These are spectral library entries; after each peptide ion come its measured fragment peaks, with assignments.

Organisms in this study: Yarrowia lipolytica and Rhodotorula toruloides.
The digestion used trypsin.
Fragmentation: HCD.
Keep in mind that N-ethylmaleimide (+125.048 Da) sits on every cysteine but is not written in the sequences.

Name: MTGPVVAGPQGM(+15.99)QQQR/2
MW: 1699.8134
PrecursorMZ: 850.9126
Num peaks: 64
124.055 37
155.081 64 internal GP
169.133 71 internal PV-CO
175.119 43 y1
178.312 57
178.331 36
197.128 68 internal PV
226.155 52
254.149 90 internal GPV
296.197 44 internal PVV
303.179 24 y2
325.184 34
325.223 70
327.202 67 internal VVAG
337.186 53
353.218 60 internal GPVV
355.197 85 internal TGPV
367.233 23 internal PVVA
393.215 45
396.261 48
410.242 35
424.257 50 internal PVVAG
426.271 38
436.256 47
454.268 90
458.244 55 a5
468.228 57 b5-H2O
486.239 91 b5
492.286 51
494.737 47 y8 2+
507.292 43
523.246 46 y9 2+
525.306 51
557.307 85
558.765 37 y10 2+
559.292 32 y4
567.298 112 b6-H2O
585.308 125 b6
608.302 42 y11 2+
628.348 27 a7
638.333 77 b7-H2O
656.344 87 b7
695.353 35 b8-H2O
699.352 37 y6-CH4SO
706.360 147 y13 2+
713.369 53 b8
734.871 127 y14 2+
763.352 90 y6
785.395 23 y15 2+
818.915 37 precursor-CH4SO 2+
841.910 49 precursor-H2O 2+
842.398 25 precursor-NH3 2+
924.465 147 y8-CH4SO
981.487 336 y9-CH4SO
988.463 379 y8
1028.461 26 y9-NH3
1045.484 868 y9
1052.523 425 y10-CH4SO
1058.521 30
1099.477 37
1116.521 999 y10
1151.589 173 y11-CH4SO
1215.588 329 y11
1314.658 29 y12
Probability correct: 0.99

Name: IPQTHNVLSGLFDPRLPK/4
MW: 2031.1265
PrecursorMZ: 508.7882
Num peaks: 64
120.080 72 imm(F)
129.101 26 y1-H2O
218.654 25
226.118 33 internal PQ
244.164 44 y2
254.160 34 internal PR
258.144 32 internal LSG
259.118 78
263.101 26 internal FD
282.118 23
287.113 145
289.636 89
296.699 37
297.193 28 y5-NH3 2+
305.704 999 y5 2+
325.173 86
339.171 120
346.179 85 b6 2+
353.156 26 internal THN
367.244 56 internal PRL
381.714 89
383.202 36
395.713 79 b7 2+
406.186 52
434.181 113
436.753 41 y7 2+
458.733 29
467.740 55
470.234 131
480.517 129 y17 4+
480.768 92 y17 4+ isotope
482.307 44
493.292 23 y8 2+
519.270 25
520.240 48
521.805 49 y9 2+
524.282 67 b10 2+
565.320 205 y10 2+
578.266 39 internal PQTHN
583.319 84
602.000 41
602.330 66
610.402 310 y5
621.863 155 y11 2+
628.678 21
634.348 44
640.354 443 y17 3+
655.329 109
677.334 69 internal PQTHNV
691.351 26 b6
711.870 40 b13 2+
725.430 42 y6
728.422 27 y13 2+
730.387 71
790.419 96 b7
847.470 59 y15 2+
872.497 67 y7
877.451 23
903.501 46 b8
934.472 61
1042.594 24 y9
1047.556 69 b10
1129.636 52 y10
1309.654 39
Probability correct: 0.99